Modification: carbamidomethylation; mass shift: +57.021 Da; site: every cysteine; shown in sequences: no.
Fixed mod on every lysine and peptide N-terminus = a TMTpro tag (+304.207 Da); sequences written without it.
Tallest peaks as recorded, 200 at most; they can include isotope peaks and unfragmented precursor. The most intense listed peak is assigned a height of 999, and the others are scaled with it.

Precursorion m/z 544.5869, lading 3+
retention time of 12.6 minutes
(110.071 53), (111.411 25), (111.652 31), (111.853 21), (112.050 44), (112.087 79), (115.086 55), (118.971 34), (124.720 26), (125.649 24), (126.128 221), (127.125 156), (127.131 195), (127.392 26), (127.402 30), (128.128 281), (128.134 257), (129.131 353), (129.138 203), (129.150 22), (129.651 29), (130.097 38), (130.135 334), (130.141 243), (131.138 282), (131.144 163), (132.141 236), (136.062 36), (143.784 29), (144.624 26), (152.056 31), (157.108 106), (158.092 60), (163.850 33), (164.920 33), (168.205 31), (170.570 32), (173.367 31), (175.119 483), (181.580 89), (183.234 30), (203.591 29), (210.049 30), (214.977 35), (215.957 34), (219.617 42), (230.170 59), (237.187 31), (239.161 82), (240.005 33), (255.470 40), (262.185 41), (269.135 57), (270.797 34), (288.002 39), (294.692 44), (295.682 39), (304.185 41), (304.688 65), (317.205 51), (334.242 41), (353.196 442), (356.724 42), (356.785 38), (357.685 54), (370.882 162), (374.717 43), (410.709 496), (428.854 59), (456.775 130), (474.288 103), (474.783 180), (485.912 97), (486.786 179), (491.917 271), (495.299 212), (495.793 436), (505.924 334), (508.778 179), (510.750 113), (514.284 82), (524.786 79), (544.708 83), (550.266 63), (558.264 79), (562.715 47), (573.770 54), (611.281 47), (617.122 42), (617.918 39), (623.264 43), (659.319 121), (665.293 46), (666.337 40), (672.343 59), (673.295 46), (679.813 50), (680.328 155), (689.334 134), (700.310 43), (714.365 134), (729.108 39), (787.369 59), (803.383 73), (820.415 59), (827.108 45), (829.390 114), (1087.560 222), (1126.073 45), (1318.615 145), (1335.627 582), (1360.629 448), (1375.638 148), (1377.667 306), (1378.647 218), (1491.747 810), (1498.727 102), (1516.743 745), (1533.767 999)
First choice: REDDAES[Phospho]GGRR
Chance of being right: 0.99
Mods: phosphorylation on S7
Formula: C54[13C]7H104N21[15N]2O27P
Calculated monoisotopic mass: 1630.7385 Da
Precursor mass error: +0.2 ppm
Organism: Mus musculus
Order not fixed by the main ion series: R1-E2, A5-E6, S7-R10
Annotation:
112.09 imm(R-NH3)
126.13 reporter
127.13 reporter
127.13 reporter
128.13 reporter
128.13 reporter
129.13 reporter
129.14 reporter
130.14 reporter
130.14 reporter
131.14 reporter
131.14 reporter
132.14 reporter
157.11 y1-H2O
158.09 y1-NH3
175.12 y1
295.68 b2^2
353.20 b3^2
357.69 y7-H3PO4^2
410.71 b4^2
510.75 b6^2
514.28 y5-H3PO4
573.77 b8-H3PO4^2
680.33 b10-H3PO4^2
714.37 y7-H3PO4
803.38 b4-NH3
820.42 b4
829.39 y8-H3PO4

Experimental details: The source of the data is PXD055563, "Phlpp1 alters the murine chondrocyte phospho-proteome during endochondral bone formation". The sample analysed here came from Mus musculus. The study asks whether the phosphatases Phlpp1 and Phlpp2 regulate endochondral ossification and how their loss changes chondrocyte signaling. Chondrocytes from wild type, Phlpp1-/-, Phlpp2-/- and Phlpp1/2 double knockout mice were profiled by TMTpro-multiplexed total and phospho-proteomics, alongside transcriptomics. Conditions of this sample: material: chondrocytes; extract: phosphopeptide enriched (Fe-NTA); fraction: 10. Digest: trypsin. The instrument in this experiment was Orbitrap Fusion Lumos.